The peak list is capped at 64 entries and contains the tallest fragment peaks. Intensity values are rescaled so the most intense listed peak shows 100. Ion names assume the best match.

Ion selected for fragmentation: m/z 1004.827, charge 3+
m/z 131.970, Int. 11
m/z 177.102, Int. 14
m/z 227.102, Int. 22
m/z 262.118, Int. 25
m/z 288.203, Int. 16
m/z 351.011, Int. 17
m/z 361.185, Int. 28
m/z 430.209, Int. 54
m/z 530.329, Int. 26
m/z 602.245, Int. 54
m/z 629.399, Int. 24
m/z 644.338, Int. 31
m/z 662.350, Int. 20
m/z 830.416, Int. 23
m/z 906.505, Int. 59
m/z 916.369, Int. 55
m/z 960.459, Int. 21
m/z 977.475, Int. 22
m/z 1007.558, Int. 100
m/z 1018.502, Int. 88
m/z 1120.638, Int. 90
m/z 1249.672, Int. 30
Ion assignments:
288.20 → y2 +LR
530.33 → y4 +IE
629.40 → y5 +V
906.51 → y7 +NY
1007.56 → y8 +T
1120.64 → y9 +I
1249.67 → y10 +E
1018.50 → y18^2
262.12 → b2 +[Carbamidomethyl]-FG
361.19 → b3 +V
662.35 → b6 +SLT
977.48 → b8 +WE
430.21 → b4-H2O
644.34 → b6-H2O
830.42 → b7-H2O
177.10 → a1
227.10 → int. EP
602.25 → int. PPEYD
ID: [Carbamidomethyl]-FGVSLTWEPPEYDGGAEITNYVIELR
Confidence: low
Observed mass: 3011.459 Da

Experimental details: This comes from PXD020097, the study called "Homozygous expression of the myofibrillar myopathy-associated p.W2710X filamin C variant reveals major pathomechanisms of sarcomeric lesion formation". The sample derives from Mus musculus. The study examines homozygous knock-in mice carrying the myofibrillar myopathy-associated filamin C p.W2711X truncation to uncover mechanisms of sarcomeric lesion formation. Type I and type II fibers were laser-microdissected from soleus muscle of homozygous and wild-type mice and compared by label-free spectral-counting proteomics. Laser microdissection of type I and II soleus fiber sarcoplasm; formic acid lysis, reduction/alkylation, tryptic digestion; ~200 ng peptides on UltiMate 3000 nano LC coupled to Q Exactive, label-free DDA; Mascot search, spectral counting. The protein sample was treated with trypsin for digestion. Measurements were performed with Q Exactive as the instrument.